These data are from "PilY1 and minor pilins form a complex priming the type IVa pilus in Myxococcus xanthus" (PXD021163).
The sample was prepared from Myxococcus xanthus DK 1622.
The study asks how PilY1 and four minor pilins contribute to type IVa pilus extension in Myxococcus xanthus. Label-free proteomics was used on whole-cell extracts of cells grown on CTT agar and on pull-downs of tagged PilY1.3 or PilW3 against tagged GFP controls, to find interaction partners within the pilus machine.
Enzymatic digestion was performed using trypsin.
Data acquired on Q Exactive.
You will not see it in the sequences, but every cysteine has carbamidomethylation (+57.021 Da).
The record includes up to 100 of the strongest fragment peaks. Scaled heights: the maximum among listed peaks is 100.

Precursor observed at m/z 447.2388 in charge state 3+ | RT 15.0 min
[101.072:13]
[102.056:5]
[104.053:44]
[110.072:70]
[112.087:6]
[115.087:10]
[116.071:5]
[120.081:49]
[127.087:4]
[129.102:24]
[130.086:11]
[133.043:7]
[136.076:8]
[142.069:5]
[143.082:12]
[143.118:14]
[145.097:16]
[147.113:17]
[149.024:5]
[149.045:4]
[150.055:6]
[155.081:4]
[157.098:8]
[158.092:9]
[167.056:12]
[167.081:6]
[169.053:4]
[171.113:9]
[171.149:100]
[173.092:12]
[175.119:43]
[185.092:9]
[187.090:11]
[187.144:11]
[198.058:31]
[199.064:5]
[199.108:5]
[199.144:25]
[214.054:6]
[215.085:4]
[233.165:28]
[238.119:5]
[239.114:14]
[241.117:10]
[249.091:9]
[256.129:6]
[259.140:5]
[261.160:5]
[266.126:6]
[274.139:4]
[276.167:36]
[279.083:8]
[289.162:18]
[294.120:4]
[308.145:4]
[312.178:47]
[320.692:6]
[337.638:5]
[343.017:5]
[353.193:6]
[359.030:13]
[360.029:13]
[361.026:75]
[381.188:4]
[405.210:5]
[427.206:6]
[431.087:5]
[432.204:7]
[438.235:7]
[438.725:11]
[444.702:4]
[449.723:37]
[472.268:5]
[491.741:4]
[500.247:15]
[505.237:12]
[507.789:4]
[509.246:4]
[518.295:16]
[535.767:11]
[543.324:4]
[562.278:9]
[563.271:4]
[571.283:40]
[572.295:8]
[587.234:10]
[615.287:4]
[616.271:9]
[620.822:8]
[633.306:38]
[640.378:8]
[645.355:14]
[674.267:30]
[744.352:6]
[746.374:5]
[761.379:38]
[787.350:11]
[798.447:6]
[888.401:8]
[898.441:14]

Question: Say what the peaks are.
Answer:
- y1, 175.119
- y2, 276.167
- y3, 405.210
- y4, 518.295
- y6, 761.379
- y7, 898.441
- y7^2, 449.723
- y8^2, 500.247
- y9^2, 535.767
- y10^2, 571.283
- y11^2, 620.822
- b2, 199.144
- y1-NH3, 158.092
- y2-NH3, 259.140
- y6-NH3, 744.352
- y10-H2O^2, 562.278
- a2, 171.149
- int(AATH), 381.188
- imm(Q), 101.072
- imm(E), 102.056
- imm(H), 110.072
- imm(R-NH3), 112.087

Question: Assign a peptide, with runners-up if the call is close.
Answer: VVAATHQDLETR (almost certain)
Another precursor seems to contribute: M(ox)MTATLSCDHR, 3+, precursor 446.86. Ions: b2 279.083, y2 312.178, y3 427.206, y4 587.234, y5 674.267, y6 787.350, y7 888.401